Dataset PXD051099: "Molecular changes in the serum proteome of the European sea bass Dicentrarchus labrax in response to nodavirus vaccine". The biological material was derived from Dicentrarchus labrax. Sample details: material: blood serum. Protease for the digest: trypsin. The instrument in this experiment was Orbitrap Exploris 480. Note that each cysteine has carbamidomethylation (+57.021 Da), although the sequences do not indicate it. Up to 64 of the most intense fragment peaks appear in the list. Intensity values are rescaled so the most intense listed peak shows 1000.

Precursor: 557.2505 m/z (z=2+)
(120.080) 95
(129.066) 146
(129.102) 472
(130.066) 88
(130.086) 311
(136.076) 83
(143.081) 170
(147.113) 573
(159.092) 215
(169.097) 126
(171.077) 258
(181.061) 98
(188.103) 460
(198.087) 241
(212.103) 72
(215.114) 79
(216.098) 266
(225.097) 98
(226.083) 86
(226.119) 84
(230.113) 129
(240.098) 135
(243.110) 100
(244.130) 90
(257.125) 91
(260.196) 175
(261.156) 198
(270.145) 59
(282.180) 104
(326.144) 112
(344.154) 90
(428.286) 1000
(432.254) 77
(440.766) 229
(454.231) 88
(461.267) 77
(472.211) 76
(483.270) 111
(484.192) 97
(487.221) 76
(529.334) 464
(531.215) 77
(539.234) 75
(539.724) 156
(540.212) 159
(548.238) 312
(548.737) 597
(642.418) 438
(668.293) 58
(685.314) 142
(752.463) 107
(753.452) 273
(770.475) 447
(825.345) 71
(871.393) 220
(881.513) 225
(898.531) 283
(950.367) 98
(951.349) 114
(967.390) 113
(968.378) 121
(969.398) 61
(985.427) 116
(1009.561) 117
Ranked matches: {"QNWSDSINK + a sodium ion in place of a proton (+21.982 Da) (site open)": 0.90}
Organism: Dicentrarchus labrax
Peak annotations: 129.102 is y1-H2O+; 130.086 is y1-NH3+; 147.113 is y1+; 159.092 is immonium W; 215.114 is a2+; 225.097 is b2-H2O+; 226.083 is b2-NH3+; 243.110 is b2+; 244.130 is y2-NH3+; 261.156 is y2+; 461.267 is y4+; 548.737 is precursor-NH3++; 668.293 is y6-NH3+; 685.314 is y6+; 871.393 is y7+; 950.367 is b8-NH3+; 967.390 is b8+; 985.427 is y8+